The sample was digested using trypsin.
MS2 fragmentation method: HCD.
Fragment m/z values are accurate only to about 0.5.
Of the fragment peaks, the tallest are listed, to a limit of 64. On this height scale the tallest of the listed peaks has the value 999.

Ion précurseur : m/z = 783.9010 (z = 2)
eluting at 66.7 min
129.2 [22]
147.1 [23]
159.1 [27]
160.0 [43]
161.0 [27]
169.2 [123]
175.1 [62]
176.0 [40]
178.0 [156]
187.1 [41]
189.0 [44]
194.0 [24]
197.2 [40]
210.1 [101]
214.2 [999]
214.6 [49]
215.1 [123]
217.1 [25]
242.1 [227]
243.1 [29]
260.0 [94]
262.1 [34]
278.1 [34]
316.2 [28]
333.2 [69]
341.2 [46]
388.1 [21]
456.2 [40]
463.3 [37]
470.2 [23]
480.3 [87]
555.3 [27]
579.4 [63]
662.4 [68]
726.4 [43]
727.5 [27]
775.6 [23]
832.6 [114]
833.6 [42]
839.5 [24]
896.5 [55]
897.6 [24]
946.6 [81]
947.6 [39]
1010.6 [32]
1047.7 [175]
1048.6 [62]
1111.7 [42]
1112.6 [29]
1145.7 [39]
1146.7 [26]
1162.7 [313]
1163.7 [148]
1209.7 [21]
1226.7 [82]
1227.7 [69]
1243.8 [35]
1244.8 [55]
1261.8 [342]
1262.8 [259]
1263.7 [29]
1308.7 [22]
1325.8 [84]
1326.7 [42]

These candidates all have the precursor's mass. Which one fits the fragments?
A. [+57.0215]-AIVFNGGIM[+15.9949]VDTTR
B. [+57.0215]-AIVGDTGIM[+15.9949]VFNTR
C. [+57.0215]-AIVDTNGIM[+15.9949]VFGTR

C, sequence [+57.0215]-AIVDTNGIM[+15.9949]VFGTR. Number of matched b and y ions: 6 for A, 7 for B and 15 for C.

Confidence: high
Ions assigned:
175.1 → y1
333.2 → y3
480.3 → y4
579.4 → y5
726.4 → y6
839.5 → y7
896.5 → y8
1010.6 → y9
1111.7 → y10
1226.7 → y11
1325.8 → y12
129.2 → b1
242.1 → b2
341.2 → b3
456.2 → b4
316.2 → y3-NH3
463.3 → y4-NH3
1209.7 → y11-NH3
1308.7 → y12-NH3
214.2 → a2
727.5 → y6 M+1
897.6 → y8 M+1
1112.6 → y10 M+1
1227.7 → y11 M+1
1326.7 → y12 M+1